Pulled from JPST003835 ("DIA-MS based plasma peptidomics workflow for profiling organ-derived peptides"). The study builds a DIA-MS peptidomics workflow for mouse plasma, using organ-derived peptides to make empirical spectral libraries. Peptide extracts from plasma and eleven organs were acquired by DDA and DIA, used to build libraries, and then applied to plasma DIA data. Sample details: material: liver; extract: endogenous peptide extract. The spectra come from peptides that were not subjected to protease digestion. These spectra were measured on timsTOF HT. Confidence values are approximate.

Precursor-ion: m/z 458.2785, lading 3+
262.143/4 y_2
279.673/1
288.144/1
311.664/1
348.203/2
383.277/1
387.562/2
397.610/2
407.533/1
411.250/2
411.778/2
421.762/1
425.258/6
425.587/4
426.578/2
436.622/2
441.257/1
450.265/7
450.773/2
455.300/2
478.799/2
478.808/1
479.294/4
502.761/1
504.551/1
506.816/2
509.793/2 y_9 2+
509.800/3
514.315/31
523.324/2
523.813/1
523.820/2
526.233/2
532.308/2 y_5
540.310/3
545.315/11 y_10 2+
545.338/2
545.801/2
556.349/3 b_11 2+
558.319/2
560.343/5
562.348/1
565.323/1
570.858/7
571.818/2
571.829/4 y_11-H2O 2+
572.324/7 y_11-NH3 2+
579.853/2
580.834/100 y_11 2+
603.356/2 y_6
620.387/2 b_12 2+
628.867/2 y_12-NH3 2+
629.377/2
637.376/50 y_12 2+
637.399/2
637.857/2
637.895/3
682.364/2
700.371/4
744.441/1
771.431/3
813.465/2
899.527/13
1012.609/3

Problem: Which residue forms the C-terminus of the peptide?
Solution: Aspartate [D].

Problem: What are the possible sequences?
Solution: VLAAMRKAAAKKD
Probability: 99%

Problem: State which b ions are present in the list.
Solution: b11 and b12.